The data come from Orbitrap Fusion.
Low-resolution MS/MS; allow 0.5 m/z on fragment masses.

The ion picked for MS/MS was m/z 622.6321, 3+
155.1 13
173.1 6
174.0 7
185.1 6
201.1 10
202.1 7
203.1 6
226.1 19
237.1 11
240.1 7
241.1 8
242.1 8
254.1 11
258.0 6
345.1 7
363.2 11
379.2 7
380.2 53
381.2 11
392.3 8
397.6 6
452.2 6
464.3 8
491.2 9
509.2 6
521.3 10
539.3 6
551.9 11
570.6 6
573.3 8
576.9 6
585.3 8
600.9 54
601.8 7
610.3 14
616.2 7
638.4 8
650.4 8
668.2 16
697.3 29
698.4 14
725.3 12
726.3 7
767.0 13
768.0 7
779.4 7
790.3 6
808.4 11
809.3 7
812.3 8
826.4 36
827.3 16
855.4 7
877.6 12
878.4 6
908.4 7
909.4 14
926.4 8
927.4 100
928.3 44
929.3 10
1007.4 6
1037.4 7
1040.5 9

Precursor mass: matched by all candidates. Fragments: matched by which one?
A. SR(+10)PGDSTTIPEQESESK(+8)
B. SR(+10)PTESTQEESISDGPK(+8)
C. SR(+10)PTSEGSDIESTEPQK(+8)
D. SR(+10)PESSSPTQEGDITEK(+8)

Choice C (SR(+10)PTSEGSDIESTEPQK(+8)). Counting the matched b and y ions gives 5 for A, 5 for B, 17 for C and 6 for D.

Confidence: almost certain
Fragment assignments:
155.1,y1
226.1,a2
237.1,b2-NH3
254.1,b2
363.2,y3-NH3 or b7 2+
380.2,y3
381.2,y3 iso1
397.6,b8-H2O 2+
452.2,b4
464.3,b9 2+
491.2,y4-H2O
509.2,y4
539.3,b5
585.3,b11 2+
610.3,y5
650.4,b6-H2O
668.2,b6
697.3,y6
698.4,y6 iso1
725.3,b7
726.3,b7 iso1
808.4,y7-H2O
809.3,y7-H2O iso1
812.3,b8
826.4,y7
827.3,y7 iso1
909.4,b9-H2O
927.4,b9
928.3,b9 iso1
1037.4,y9-NH3
1040.5,b10